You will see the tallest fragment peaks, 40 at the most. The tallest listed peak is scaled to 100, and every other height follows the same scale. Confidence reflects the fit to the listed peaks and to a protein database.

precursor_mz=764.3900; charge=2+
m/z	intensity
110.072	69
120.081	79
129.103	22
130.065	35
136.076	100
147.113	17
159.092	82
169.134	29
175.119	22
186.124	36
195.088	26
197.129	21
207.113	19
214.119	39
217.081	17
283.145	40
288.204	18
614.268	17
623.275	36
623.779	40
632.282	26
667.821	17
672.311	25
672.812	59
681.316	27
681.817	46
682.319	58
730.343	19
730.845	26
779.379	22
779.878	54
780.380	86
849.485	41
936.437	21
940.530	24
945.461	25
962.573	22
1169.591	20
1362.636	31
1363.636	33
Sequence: FSDSEIGGITIAW(kyn)K
Posterior probability: 35%
Other candidates: another sequence or form, 65%
Neutral mass: 1526.765 Da
Identified fragments:
110.072	69	?
120.081	79	imm. F
129.103	22	y1-H2O
130.065	35	?
136.076	100	?
147.113	17	y1
159.092	82	imm. W
169.134	29	?
175.119	22	?
186.124	36	?
195.088	26	?
197.129	21	?
207.113	19	a2
214.119	39	?
217.081	17	?
283.145	40	?
288.204	18	?
614.268	17	?
623.275	36	?
623.779	40	?
632.282	26	?
667.821	17	?
672.311	25	?
672.812	59	?
681.316	27	?
681.817	46	?
682.319	58	?
730.343	19	?
730.845	26	?
779.379	22	?
779.878	54	?
780.380	86	?
849.485	41	y8
936.437	21	?
940.530	24	?
945.461	25	?
962.573	22	y9
1169.591	20	?
1362.636	31	?
1363.636	33	b13-H2O

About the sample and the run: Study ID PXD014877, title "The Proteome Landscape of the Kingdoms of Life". Conditions of this sample: organism: Gallus gallus; fraction: high-pH fraction 7. Enzymatic digestion was performed using trypsin. Run on Q Exactive, fragmented with HCD.